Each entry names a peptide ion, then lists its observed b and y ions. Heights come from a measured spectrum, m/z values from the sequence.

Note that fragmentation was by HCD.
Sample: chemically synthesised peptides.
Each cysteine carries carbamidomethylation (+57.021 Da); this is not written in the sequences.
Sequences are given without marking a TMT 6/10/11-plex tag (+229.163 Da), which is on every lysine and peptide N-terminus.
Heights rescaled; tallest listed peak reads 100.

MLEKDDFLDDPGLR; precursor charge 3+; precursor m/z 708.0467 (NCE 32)
<175.12, 5> y1+
<361.21, 2> b1+
<442.28, 100> y4+
<474.29, 1> b2+
<480.80, 1> b4++
<538.31, 9> b5++
<557.30, 3> y5+
<595.83, 20> b6++
<603.34, 2> b3+
<669.36, 4> b7++
<725.90, 3> b8++
<783.42, 13> b9++
<840.93, 94> b10++
<917.97, 2> b12++
<932.48, 2> y8+
<974.51, 1> b13++

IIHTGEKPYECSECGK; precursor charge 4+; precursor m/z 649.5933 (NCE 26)
<297.17, 35> y3++
<297.20, 12> b3++
<343.25, 2> b1+
<347.73, 13> b4++
<361.69, 5> y4++
<376.24, 2> b5++
<376.28, 13> y1+
<405.20, 3> y5++
<413.26, 24> b7+++
<433.30, 73> y2+
<440.76, 12> b6++
<445.61, 3> b8+++
<456.34, 9> b2+
<485.22, 11> y6++
<499.97, 11> b9+++
<542.98, 26> b10+++
<572.62, 3> y10+++
<593.33, 91> y3+
<596.32, 37> b11+++
<619.39, 51> b7++
<625.33, 28> b12+++
<668.35, 100> b13+++
<679.80, 24> y9++
<721.69, 40> b14+++
<722.37, 46> y4+
<749.45, 7> b9++
<809.40, 25> y5+
<813.97, 25> b10++
<858.43, 10> y10++
<880.51, 6> b6+
<893.98, 14> b11++
<937.50, 12> b12++
<951.46, 16> y12++
<969.43, 11> y6+
<1002.02, 31> b13++
<1358.59, 7> y9+

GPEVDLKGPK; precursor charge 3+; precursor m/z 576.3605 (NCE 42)
<237.17, 1> y2++
<287.19, 51> b1+
<376.28, 24> y1+
<384.24, 3> b2+
<444.31, 15> y4++
<473.33, 34> y2+
<500.85, 100> y5++
<513.29, 36> b3+
<530.35, 65> y3+
<558.36, 9> y6++
<599.37, 14> b7++
<607.90, 10> y7++
<612.36, 12> b4+
<627.88, 7> b8++
<672.42, 3> y8++
<676.40, 1> b9++
<720.94, 14> y9++
<727.38, 60> b5+
<840.47, 7> b6+
<887.61, 4> y4+
<1000.69, 3> y5+
<1115.72, 2> y6+

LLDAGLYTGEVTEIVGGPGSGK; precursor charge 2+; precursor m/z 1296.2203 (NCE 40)
<343.25, 55> b1+
<376.28, 19> y1+
<433.30, 24> y2+
<456.34, 26> b2+
<520.33, 14> y3+
<571.37, 100> b3+
<577.35, 4> y4+
<642.40, 23> b4+
<674.40, 51> y5+
<699.42, 56> b5+
<731.42, 36> y6+
<788.45, 69> y7+
<812.51, 43> b6+
<887.51, 32> y8+
<975.57, 22> b7+
<1000.60, 13> y9+
<1076.62, 8> b8+
<1129.64, 4> y10+
<1133.64, 6> b9+
<1230.69, 8> y11+
<1262.68, 14> b10+
<1329.76, 2> y12+
<1361.75, 6> b11+
<1458.80, 1> y13+
<1462.80, 3> b12+
<1515.82, 3> y14+
<1591.84, 5> b13+
<1616.87, 2> y15+
<1704.93, 1> b14+

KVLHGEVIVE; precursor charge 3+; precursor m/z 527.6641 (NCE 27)
<148.06, 16> y1+
<247.13, 24> y2+
<468.82, 6> b4++
<497.33, 2> b5++
<561.86, 34> b6++
<611.39, 100> b7++
<667.93, 76> b8++
<717.47, 8> b9++

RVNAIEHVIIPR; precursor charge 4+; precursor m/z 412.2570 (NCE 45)
<175.12, 100> y1+
<193.64, 11> b1++
<272.17, 73> y2+
<300.19, 33> b3++
<335.71, 40> b4++
<350.54, 2> b7+++
<367.74, 2> y6++
<385.26, 29> y3+
<386.27, 14> b1+
<392.26, 30> b5++
<456.78, 43> b6++
<485.34, 4> b2+
<498.34, 53> y4+
<525.31, 6> b7++
<597.41, 15> y5+
<599.38, 17> b3+
<670.42, 27> b4+
<734.47, 3> y6+
<783.50, 12> b5+
<863.51, 1> y7+
<912.55, 18> b6+

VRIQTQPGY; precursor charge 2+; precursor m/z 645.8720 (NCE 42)
<182.08, 42> y1+
<239.10, 58> y2+
<329.24, 52> b1+
<336.16, 100> y3+
<363.74, 20> b4++
<414.27, 23> b5++
<478.30, 48> b6++
<485.34, 48> b2+
<526.82, 11> b7++
<555.34, 9> b8++
<598.42, 47> b3+
<726.48, 25> b4+
<827.53, 62> b5+
<955.59, 41> b6+
<962.51, 6> y8+

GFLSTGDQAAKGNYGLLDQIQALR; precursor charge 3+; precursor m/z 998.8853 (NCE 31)
<175.12, 25> y1+
<728.44, 100> y6+
<767.94, 50> b11++
<907.47, 75> b7+
<1044.59, 75> y17++
<1134.11, 75> b18++